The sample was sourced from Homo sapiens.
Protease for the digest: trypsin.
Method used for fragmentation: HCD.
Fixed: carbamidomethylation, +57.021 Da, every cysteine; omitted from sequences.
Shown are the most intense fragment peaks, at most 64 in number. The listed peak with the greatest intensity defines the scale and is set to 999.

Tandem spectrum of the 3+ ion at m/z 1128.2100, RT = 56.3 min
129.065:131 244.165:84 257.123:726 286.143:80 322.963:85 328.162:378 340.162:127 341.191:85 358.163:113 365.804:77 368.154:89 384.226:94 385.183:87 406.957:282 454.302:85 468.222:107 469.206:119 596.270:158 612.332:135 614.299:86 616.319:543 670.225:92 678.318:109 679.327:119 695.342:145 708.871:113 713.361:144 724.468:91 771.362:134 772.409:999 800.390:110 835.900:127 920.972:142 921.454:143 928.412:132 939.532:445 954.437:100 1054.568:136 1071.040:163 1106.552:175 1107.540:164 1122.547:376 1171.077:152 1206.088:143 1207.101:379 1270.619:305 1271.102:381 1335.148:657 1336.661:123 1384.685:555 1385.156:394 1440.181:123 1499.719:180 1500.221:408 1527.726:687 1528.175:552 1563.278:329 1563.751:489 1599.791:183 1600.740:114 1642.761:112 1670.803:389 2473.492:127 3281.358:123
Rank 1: GAQAGTQVEEAEAEAVAVASGTAGGDDGGASGRPLPK selected as M+1 (0.90)
PTMs: none; Source protein: Anion exchange protein 2 (SLC4A2, P04920); Residues: 189-225; Stretches of unproven order: G1-A2, T6-Q7, A11-V16, A17-V18, S20-D26, G28-R33, P34-L35, P36-K37
Fragment annotation: 129.065 -> b2 | 244.165 -> y2 | 257.123 -> b3 | 328.162 -> b4 | 358.163 -> internal VEE | 368.154 -> b5-NH3 | 385.183 -> b5 | 454.302 -> y4 | 468.222 -> b6-H2O | 469.206 -> b6-NH3 | 596.270 -> b7-H2O | 614.299 -> b7 | 695.342 -> b8-H2O | 713.361 -> b8 | 800.390 -> y18 2+ | 835.900 -> y19 2+ | 920.972 -> y21 2+ | 939.532 -> y10 | 1054.568 -> y11 | 1206.088 -> y27 2+ | 1270.619 -> y28 2+ | 1335.148 -> y29 2+ | 1336.661 -> y15-H2O | 1384.685 -> y30 2+ | 1440.181 -> y31-NH3 2+ | 1527.726 -> y33 2+ | 1563.278 -> y34 2+ | 1599.791 -> y18 | 1670.803 -> y19